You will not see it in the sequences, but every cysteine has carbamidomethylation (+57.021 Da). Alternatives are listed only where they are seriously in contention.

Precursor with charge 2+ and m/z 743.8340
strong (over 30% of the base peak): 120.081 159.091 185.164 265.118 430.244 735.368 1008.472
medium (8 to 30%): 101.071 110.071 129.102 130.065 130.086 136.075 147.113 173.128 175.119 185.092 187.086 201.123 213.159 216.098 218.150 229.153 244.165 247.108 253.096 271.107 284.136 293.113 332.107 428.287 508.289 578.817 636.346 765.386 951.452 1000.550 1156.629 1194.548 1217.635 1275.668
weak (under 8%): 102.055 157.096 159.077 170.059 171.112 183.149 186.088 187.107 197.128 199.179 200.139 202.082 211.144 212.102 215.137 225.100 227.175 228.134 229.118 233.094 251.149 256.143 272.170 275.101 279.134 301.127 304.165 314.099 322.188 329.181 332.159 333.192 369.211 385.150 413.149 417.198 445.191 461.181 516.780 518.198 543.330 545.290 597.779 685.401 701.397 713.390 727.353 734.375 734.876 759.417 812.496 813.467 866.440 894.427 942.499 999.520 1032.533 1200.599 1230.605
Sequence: EYWGGEEGASVFR
Posterior probability: 99%
Molecular formula: C67H91N17O22
Precursor error: +0.7 ppm
Bond coverage: 9 of 12
Precursor neutral mass: 1485.653 Da
Peak assignments: 102.055 [a1], 120.081 [F immonium], 136.075 [Y immonium], 159.091 [W immonium], 175.119 [y1], 216.098 [internal GAS], 265.118 [a2], 275.101 [b2-18], 293.113 [b2], 301.127 [internal WGG], 322.188 [y2], 461.181 [b3-18], 508.289 [y4], 518.198 [b4-18], 597.779 [y11^2+], 636.346 [y6], 765.386 [y7], 894.427 [y8], 951.452 [y9], 1008.472 [y10], 1194.548 [y11]
Probably co-isolated: ESDLVEHFTPLAK (2+, m/z 743.38): 147.113 [y1], 218.150 [y2], 332.107 [b3], 428.287 [y4], 445.191 [b4], 942.499 [y8]

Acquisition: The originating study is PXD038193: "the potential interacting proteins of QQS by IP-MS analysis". Biological source: Arabidopsis thaliana. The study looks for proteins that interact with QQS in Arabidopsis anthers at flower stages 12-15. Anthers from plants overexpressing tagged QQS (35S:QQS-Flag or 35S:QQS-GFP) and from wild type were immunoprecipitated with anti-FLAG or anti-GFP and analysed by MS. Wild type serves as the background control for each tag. Recorded for this sample: material: anthers; time: flower stage 12-15; genotype: QQS overexpression (35S:QQS-Flag); extract: anti-FLAG immunoprecipitation. Proteolytic enzyme: trypsin. Run on LTQ, fragmented with HCD.